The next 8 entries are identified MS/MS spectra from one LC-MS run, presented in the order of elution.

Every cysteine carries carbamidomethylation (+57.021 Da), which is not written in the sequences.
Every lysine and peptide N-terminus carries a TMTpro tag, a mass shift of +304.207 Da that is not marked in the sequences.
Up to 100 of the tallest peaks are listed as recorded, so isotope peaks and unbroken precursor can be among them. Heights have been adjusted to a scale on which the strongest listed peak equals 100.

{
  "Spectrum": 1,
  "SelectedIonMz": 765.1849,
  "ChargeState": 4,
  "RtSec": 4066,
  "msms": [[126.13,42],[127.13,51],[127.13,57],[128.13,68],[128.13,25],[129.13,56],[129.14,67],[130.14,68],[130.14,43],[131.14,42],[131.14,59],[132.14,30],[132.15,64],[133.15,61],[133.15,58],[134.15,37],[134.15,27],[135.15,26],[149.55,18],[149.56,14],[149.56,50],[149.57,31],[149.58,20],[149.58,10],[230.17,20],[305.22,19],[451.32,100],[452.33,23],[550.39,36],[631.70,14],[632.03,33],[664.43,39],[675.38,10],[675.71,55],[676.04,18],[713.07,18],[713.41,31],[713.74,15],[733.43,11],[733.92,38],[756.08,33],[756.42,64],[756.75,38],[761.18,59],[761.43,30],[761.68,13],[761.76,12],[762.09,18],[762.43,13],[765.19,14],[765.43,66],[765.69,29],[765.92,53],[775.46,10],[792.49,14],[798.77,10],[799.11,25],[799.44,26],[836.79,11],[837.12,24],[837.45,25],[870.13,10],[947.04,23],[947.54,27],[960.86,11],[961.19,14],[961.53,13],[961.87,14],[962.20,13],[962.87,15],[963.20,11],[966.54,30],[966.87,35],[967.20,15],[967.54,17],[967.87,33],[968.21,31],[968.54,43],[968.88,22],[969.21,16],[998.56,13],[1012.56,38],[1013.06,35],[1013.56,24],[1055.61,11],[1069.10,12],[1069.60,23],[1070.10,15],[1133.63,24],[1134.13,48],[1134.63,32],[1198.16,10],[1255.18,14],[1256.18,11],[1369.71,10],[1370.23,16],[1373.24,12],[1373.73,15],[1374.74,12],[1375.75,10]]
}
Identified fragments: 451.32: y1 +K | 550.39: y2 +V | 664.43: y3 +N | 792.49: y4 +Q | 947.04: b12^2+ | 631.70: b12^3+ | 1012.56: b13^2+ +M | 675.38: b13^3+ | 1069.10: b14^2+ +L | 713.07: b14^3+ | 1133.63: b15^2+ +E | 756.08: b15^3+ | 798.77: b16^3+ +Q | 836.79: b17^3+ +N | 775.46: y4-NH3 | 765.19: precursor^4+ | 305.22: cleaved tag | 126.13: reporter ion | 127.13: reporter ion | 127.13: reporter ion | 128.13: reporter ion | 128.13: reporter ion | 129.13: reporter ion | 129.14: reporter ion | 130.14: reporter ion | 130.14: reporter ion | 131.14: reporter ion | 131.14: reporter ion | 132.14: reporter ion | 132.15: reporter ion | 133.15: reporter ion | 133.15: reporter ion | 134.15: reporter ion | 134.15: reporter ion | 135.15: reporter ion | 452.33: y1 isotope | 713.41: b14^3+ isotope | 713.74: b14^3+ 2nd isotope | 756.42: b15^3+ isotope | 756.75: b15^3+ 2nd isotope | 799.11: b16^3+ isotope | 799.44: b16^3+ 2nd isotope | 837.12: b17^3+ isotope | 837.45: b17^3+ 2nd isotope | 947.54: b12^2+ isotope | 1013.06: b13^2+ isotope | 1013.56: b13^2+ 2nd isotope | 1069.60: b14^2+ isotope | 1070.10: b14^2+ 2nd isotope | 1134.13: b15^2+ isotope | 1134.63: b15^2+ 2nd isotope
Best hit: SKPVTSRPQSSEMLEQNVK [99%]
Mods: only the fixed ones
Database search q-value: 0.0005
Residues whose order the peaks leave open: S1-E12

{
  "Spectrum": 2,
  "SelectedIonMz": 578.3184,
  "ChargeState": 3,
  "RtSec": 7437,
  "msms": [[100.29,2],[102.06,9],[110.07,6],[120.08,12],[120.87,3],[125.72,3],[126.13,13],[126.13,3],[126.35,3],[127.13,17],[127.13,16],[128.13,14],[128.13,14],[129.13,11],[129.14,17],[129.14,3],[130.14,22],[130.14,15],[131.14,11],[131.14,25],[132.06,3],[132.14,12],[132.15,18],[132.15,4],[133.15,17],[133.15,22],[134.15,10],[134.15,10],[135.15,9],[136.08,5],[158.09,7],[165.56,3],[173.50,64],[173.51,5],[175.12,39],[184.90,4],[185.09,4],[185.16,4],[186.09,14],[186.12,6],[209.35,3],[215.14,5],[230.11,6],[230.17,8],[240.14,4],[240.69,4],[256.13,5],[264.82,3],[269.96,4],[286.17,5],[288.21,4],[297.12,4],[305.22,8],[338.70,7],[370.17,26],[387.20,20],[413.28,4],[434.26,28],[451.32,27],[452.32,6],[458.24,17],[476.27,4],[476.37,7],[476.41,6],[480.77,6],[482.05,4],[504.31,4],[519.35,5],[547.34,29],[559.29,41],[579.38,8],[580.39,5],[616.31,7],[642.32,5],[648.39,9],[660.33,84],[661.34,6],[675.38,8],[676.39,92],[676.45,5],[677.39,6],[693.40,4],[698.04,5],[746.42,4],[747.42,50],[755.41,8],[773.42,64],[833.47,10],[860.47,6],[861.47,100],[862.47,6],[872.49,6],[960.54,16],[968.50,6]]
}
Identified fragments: 175.12: y1 +R | 387.20: y3 +PD | 458.24: y4 +A | 559.29: y5 +T | 660.33: y6 +T | 773.42: y7 +L | 872.49: y8 +V | 434.26: b1 +E | 547.34: b2 +L | 676.39: b3 +E | 747.42: b4 +A | 861.47: b5 +N | 960.54: b6 +V | 158.09: y1-NH3 | 370.17: y3-NH3 | 642.32: y6-H2O | 755.41: y7-H2O | 519.35: a2 | 648.39: a3 | 833.47: a5 | 186.09: int AN | 215.14: int LT | 102.06: imm E | 305.22: cleaved tag | 126.13: reporter ion | 126.13: reporter ion | 127.13: reporter ion | 127.13: reporter ion | 128.13: reporter ion | 128.13: reporter ion | 129.13: reporter ion | 129.14: reporter ion | 129.14: reporter ion | 130.14: reporter ion | 130.14: reporter ion | 131.14: reporter ion | 131.14: reporter ion | 132.14: reporter ion | 132.15: reporter ion | 132.15: reporter ion | 133.15: reporter ion | 133.15: reporter ion | 134.15: reporter ion | 134.15: reporter ion | 135.15: reporter ion | 661.34: y6 isotope | 677.39: b3 isotope | 862.47: b5 isotope
Best hit: ELEANVLTTAPDR [99%]
Mods: only the fixed ones
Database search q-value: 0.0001
Residues whose order the peaks leave open: P11-D12

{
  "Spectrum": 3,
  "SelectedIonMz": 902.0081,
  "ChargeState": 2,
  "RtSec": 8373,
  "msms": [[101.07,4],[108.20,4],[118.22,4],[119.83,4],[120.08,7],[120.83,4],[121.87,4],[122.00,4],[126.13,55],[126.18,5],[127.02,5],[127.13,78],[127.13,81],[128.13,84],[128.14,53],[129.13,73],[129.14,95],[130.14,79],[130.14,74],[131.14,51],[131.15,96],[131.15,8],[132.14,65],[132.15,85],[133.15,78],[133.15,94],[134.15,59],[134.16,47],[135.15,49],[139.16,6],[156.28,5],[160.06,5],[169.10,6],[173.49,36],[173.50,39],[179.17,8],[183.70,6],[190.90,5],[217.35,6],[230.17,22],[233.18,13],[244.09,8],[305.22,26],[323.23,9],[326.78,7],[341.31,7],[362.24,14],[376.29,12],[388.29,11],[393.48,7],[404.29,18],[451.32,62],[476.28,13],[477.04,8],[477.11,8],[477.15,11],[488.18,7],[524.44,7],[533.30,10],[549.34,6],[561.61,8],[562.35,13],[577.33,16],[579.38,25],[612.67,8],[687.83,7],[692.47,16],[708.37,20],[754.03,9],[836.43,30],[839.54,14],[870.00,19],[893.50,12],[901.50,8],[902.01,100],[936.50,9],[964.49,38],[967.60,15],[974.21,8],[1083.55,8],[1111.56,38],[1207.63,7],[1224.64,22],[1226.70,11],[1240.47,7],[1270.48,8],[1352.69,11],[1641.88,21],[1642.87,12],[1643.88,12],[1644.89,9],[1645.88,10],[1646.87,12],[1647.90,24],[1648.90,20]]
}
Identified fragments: 451.32: y1 +K | 579.38: y2 +Q | 692.47: y3 +L | 839.54: y4 +F | 967.60: y5 +Q | 1226.70: y7 +MQ | 362.24: b1 +G | 476.28: b2 +N | 577.33: b3 +T | 708.37: b4 +M | 836.43: b5 +Q | 964.49: b6 +Q | 1111.56: b7 +F | 1224.64: b8 +L | 1352.69: b9 +Q | 562.35: y2-NH3 | 1207.63: b8-NH3 | 549.34: a3 | 936.50: a6 | 893.50: precursor-NH3^2+ | 902.01: precursor^2+ | 101.07: imm Q | 120.08: imm F | 305.22: cleaved tag | 126.13: reporter ion | 127.13: reporter ion | 127.13: reporter ion | 128.13: reporter ion | 128.14: reporter ion | 129.13: reporter ion | 129.14: reporter ion | 130.14: reporter ion | 130.14: reporter ion | 131.14: reporter ion | 131.15: reporter ion | 131.15: reporter ion | 132.14: reporter ion | 132.15: reporter ion | 133.15: reporter ion | 133.15: reporter ion | 134.15: reporter ion | 134.16: reporter ion | 135.15: reporter ion
Best hit: GNTMQQFLQK [99%]
Mods: only the fixed ones
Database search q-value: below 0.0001
Residues whose order the peaks leave open: none

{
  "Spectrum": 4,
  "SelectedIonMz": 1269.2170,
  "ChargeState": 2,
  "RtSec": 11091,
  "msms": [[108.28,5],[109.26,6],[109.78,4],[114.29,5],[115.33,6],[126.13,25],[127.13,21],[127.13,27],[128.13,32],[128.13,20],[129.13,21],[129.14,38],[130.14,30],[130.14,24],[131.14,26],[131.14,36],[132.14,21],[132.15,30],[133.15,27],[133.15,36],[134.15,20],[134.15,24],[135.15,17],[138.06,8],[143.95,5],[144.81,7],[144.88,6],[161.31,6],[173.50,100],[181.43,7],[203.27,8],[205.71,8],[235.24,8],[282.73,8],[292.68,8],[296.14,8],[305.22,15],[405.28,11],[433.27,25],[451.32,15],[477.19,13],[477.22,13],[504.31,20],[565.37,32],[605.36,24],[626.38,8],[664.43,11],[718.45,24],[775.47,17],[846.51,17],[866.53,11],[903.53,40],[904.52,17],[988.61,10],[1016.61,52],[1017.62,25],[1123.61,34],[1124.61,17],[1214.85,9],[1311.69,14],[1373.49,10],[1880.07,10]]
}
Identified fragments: 451.32: y1 +K | 565.37: y2 +N | 664.43: y3 +V | 866.53: y5 +TT | 1123.61: y7 +PC | 1311.69: y9 +ST | 433.27: b1 +Q | 504.31: b2 +A | 605.36: b3 +T | 718.45: b4 +L | 775.47: b5 +G | 846.51: b6 +A | 903.53: b7 +G | 1016.61: b8 +L | 405.28: a1 | 305.22: cleaved tag | 126.13: reporter ion | 127.13: reporter ion | 127.13: reporter ion | 128.13: reporter ion | 128.13: reporter ion | 129.13: reporter ion | 129.14: reporter ion | 130.14: reporter ion | 130.14: reporter ion | 131.14: reporter ion | 131.14: reporter ion | 132.14: reporter ion | 132.15: reporter ion | 133.15: reporter ion | 133.15: reporter ion | 134.15: reporter ion | 134.15: reporter ion | 135.15: reporter ion | 1017.62: b8 isotope | 1124.61: y7 isotope
Best hit: QATLGAGLPISTPCTTVNK [99%]
Mods: only the fixed ones
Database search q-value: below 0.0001
Residues whose order the peaks leave open: P9-I10, S11-T12, P13-C14

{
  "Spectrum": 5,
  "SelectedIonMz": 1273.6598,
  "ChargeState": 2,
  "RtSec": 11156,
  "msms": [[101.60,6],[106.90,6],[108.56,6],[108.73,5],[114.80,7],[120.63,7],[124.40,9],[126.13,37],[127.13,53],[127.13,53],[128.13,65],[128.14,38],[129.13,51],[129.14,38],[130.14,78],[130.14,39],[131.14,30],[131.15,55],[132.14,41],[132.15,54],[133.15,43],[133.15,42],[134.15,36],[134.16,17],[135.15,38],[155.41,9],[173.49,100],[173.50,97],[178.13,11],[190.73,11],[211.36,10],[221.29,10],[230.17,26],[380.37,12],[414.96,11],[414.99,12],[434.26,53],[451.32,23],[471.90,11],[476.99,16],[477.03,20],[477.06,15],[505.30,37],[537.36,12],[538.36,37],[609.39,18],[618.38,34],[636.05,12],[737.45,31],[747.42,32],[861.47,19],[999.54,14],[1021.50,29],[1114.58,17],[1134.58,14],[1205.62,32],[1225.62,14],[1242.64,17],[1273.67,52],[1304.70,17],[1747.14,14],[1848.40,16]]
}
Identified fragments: 451.32: y1 +K | 538.36: y2 +S | 609.39: y3 +A | 737.45: y4 +Q | 999.54: y6 +FD | 1114.58: y7 +D | 1242.64: y8 +Q | 434.26: b1 +E | 505.30: b2 +A | 618.38: b3 +L | 747.42: b4 +E | 861.47: b5 +N | 1021.50: b6 +C | 1134.58: b7 +I | 1205.62: b8 +A | 1304.70: b9 +V | 1225.62: y8-NH3 | 1273.67: precursor^2+ | 126.13: reporter ion | 127.13: reporter ion | 127.13: reporter ion | 128.13: reporter ion | 128.14: reporter ion | 129.13: reporter ion | 129.14: reporter ion | 130.14: reporter ion | 130.14: reporter ion | 131.14: reporter ion | 131.15: reporter ion | 132.14: reporter ion | 132.15: reporter ion | 133.15: reporter ion | 133.15: reporter ion | 134.15: reporter ion | 134.16: reporter ion | 135.15: reporter ion
Best hit: EALENCIAVQDFDQASK [99%]
Mods: only the fixed ones
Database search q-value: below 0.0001
Residues whose order the peaks leave open: F12-D13

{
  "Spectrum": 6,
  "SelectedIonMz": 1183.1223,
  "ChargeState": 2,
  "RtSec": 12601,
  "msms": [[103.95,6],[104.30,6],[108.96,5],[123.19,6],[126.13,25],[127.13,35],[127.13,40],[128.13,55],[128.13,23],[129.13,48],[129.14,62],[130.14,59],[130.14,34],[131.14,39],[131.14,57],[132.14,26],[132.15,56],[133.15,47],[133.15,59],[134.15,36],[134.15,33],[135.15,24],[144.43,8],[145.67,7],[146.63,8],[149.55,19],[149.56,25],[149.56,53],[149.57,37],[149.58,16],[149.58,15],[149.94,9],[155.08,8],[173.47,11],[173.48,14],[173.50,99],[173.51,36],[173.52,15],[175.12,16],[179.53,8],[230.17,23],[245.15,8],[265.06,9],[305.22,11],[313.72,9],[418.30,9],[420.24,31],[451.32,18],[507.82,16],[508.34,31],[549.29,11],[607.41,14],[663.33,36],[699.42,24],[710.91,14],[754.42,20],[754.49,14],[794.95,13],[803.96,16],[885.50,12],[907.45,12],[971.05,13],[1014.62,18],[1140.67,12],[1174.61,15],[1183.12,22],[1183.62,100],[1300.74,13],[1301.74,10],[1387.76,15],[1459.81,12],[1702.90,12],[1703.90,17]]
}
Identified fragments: 175.12: y1 +R | 699.42: y7 | 1300.74: y13 | 1387.76: y14 +S | 1702.90: y17 +PFA | 420.24: b1 +D | 549.29: b2 +E | 663.33: b3 +N | 907.45: b5 +PF | 1174.61: precursor-NH3^2+ | 1183.12: precursor^2+ | 305.22: cleaved tag | 126.13: reporter ion | 127.13: reporter ion | 127.13: reporter ion | 128.13: reporter ion | 128.13: reporter ion | 129.13: reporter ion | 129.14: reporter ion | 130.14: reporter ion | 130.14: reporter ion | 131.14: reporter ion | 131.14: reporter ion | 132.14: reporter ion | 132.15: reporter ion | 133.15: reporter ion | 133.15: reporter ion | 134.15: reporter ion | 134.15: reporter ion | 135.15: reporter ion | 1301.74: y13 isotope | 1703.90: y17 isotope
Best hit: DENPFASLTATSQPIATAAR [90%]
Mods: only the fixed ones
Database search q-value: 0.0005
Residues whose order the peaks leave open: P4-F5, L8-Q13, P14-A19

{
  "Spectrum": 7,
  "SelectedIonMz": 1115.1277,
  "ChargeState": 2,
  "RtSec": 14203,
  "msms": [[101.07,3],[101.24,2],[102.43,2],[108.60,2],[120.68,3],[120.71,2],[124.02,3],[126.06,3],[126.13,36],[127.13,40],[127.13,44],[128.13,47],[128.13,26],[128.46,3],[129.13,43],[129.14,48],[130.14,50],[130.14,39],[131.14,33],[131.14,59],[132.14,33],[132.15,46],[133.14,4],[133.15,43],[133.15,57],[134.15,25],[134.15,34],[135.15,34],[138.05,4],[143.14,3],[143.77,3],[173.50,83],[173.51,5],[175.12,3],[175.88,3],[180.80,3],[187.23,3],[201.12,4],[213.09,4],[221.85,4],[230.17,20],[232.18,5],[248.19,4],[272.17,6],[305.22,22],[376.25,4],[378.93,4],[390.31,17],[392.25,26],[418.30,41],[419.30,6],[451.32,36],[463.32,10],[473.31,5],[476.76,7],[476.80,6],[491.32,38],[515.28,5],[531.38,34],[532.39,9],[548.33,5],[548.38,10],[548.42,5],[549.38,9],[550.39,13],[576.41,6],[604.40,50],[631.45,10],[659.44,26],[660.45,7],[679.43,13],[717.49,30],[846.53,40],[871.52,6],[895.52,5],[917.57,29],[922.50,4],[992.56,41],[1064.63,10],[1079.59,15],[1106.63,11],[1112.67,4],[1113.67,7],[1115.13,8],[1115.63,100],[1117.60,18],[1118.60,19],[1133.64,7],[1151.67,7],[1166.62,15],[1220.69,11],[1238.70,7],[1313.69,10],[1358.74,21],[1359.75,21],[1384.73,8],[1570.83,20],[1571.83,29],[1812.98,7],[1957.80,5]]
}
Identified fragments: 175.12: y1 +R | 272.17: y2 +P | 1117.60: y10 | 1358.74: y12 +LQ | 1570.83: y14 +PD | 418.30: b1 +L | 531.38: b2 +L | 659.44: b3 +Q | 871.52: b5 +PD | 1112.67: b7 +LQ | 390.31: a1 | 631.45: a3 | 1106.63: precursor-NH3^2+ | 1115.13: precursor^2+ | 101.07: imm Q | 305.22: cleaved tag | 126.13: reporter ion | 127.13: reporter ion | 127.13: reporter ion | 128.13: reporter ion | 128.13: reporter ion | 129.13: reporter ion | 129.14: reporter ion | 130.14: reporter ion | 130.14: reporter ion | 131.14: reporter ion | 131.14: reporter ion | 132.14: reporter ion | 132.15: reporter ion | 133.14: reporter ion | 133.15: reporter ion | 133.15: reporter ion | 134.15: reporter ion | 134.15: reporter ion | 135.15: reporter ion | 419.30: b1 isotope | 532.39: b2 isotope | 660.45: b3 isotope | 1118.60: y10 isotope | 1359.75: y12 isotope | 1571.83: y14 isotope
Best hit: LLQPDLQPVSASQLYPR [90%]
Mods: only the fixed ones
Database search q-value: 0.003
Residues whose order the peaks leave open: P4-D5, L6-Q7, P8-Y15

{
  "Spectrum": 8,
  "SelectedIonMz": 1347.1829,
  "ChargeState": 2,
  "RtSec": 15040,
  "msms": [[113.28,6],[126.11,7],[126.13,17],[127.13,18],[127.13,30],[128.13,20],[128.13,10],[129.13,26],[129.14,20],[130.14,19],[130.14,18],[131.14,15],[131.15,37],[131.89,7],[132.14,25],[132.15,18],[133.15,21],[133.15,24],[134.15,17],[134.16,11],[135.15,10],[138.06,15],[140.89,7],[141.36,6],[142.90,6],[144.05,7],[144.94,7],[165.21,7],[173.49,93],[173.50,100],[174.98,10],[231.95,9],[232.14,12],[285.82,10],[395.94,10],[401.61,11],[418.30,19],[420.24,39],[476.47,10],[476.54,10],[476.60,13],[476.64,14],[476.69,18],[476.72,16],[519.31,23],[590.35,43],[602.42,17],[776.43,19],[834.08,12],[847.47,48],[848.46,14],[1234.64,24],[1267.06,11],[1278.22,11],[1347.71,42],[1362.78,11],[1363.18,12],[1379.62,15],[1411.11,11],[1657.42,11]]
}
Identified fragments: 232.14: y2 +GR | 1379.62: y13 | 420.24: b1 +D | 519.31: b2 +V | 590.35: b3 +A | 776.43: b4 +W | 847.47: b5 +A | 126.13: reporter ion | 127.13: reporter ion | 127.13: reporter ion | 128.13: reporter ion | 128.13: reporter ion | 129.13: reporter ion | 129.14: reporter ion | 130.14: reporter ion | 130.14: reporter ion | 131.14: reporter ion | 131.15: reporter ion | 132.14: reporter ion | 132.15: reporter ion | 133.15: reporter ion | 133.15: reporter ion | 134.15: reporter ion | 134.16: reporter ion | 135.15: reporter ion | 848.46: b5 isotope
Best hit: DVAWAPSIGLPTSTIASCSQDGR [90%]
Mods: only the fixed ones
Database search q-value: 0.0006
Residues whose order the peaks leave open: P6-L10, P11-D21, G22-R23

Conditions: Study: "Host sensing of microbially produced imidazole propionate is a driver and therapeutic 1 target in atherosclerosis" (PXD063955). Sample from Mus musculus. Proteolysis was carried out with trypsin. Instrument: Orbitrap Fusion, HCD.